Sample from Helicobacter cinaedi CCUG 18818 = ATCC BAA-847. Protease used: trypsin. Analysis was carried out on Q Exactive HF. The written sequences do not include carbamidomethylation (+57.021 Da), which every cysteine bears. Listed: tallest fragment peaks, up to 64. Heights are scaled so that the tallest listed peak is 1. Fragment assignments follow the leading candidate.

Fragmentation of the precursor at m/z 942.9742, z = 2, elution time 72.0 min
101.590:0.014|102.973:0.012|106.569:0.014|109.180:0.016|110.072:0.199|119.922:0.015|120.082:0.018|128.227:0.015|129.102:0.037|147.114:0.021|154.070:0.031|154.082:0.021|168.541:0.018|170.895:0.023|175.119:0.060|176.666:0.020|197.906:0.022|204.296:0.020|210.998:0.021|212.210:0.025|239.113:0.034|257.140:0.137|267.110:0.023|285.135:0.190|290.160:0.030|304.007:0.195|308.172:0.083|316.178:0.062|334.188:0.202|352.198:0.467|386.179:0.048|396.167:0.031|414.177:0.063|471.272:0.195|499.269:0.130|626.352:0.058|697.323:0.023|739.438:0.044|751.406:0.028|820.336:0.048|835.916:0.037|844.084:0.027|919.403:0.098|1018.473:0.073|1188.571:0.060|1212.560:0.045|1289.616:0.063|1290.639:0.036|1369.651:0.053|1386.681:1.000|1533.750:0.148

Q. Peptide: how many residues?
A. 16 residues.

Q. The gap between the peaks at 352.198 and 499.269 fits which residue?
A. Measured gap 147.071 versus residue mass 147.068: a match to phenylalanine (F).

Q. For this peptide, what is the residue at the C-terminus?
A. The residue is arginine (R).

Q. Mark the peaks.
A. y1 +R = 175.12 | y6 = 820.34 | y7 +V = 919.40 | y8 +V = 1018.47 | y10 +GI = 1188.57 | y11 +T = 1289.62 | y12 +P = 1386.68 | y13 +F = 1533.75 | b3 +ITH = 352.20 | b4 +F = 499.27 | y3-H2O = 386.18 | y12-NH3 = 1369.65 | b3-H2O = 334.19 | a4 = 471.27 | internal-TH = 239.11 | internal-HF-CO = 257.14 | internal-HF = 285.14 | immonium H = 110.07 | immonium F = 120.08

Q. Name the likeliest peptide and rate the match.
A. ITHFPTGIVVQCQNDR, 0.99

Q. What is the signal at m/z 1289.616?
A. That peak, m/z 1289.616, is y11: the last 11 residues (TGIVVQCQNDR), charge 1+.

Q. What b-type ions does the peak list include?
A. b3 and b4.

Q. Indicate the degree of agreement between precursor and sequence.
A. Calc. m/z 942.9729, error +1.4 ppm.

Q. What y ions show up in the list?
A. y1, y6, y7, y8, y10, y11, y12 and y13.